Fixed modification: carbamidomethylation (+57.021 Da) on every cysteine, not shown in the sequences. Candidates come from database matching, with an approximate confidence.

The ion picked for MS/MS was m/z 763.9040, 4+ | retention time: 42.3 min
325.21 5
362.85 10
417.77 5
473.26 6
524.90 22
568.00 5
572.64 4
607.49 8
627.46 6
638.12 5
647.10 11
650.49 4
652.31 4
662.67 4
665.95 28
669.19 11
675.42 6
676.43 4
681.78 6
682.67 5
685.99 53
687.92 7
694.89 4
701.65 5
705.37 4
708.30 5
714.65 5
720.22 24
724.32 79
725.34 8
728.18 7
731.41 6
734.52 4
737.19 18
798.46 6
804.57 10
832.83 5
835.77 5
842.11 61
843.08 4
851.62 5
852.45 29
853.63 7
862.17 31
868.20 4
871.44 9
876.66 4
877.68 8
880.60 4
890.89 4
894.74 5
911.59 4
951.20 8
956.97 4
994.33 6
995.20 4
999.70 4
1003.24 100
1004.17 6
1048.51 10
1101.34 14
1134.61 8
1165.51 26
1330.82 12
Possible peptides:
1. ANSVQAARPAPAPVPSPAPPQPVQPGPPGGSR (very strong)
Precursor error: -4.4 ppm
Share of listed intensity explained: 67%
Backbone bonds with an ion: 9 of 31
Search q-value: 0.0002
Measured neutral mass: 3051.587 Da
Stretches of unproven order: A1-R8, P9-A12, P15-A18, P19-Q21, P22-V23, P25-P27, P28-R32
Fragment matches: 362.85 y8^2; 473.26 y5; 524.90 y11^2; 607.49 b13-H2O^2; 665.95 b14^2; 685.99 y14^2; 724.32 y8; 725.34 y8 iso1; 798.46 b8; 804.57 y17-H2O^2 or y25^3; 842.11 b18^2; 852.45 y9; 853.63 y9 iso1; 862.17 y18^2; 911.59 y19^2; 1003.24 b21^2; 1048.51 y11; 1101.34 b23^2; 1134.61 b12; 1165.51 b24^2; 1330.82 b14 or b28-NH3^2

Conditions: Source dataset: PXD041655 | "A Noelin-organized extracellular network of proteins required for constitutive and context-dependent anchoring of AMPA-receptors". Species listed for the study: Mus musculus and Rattus norvegicus. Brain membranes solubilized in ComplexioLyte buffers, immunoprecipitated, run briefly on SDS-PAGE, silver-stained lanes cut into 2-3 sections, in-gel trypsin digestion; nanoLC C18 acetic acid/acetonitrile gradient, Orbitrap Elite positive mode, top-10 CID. Sample conditions: method: Orbitrap Elite, nanoLC-MS/MS, CID top-10, positive; genotype: wild type; treatment: affinity purification with anti-GluA1-4 antibody mix. The peptides result from digestion with trypsin. Dissociation method: CID. Fragment masses are of low resolution, good to about 0.5 m/z.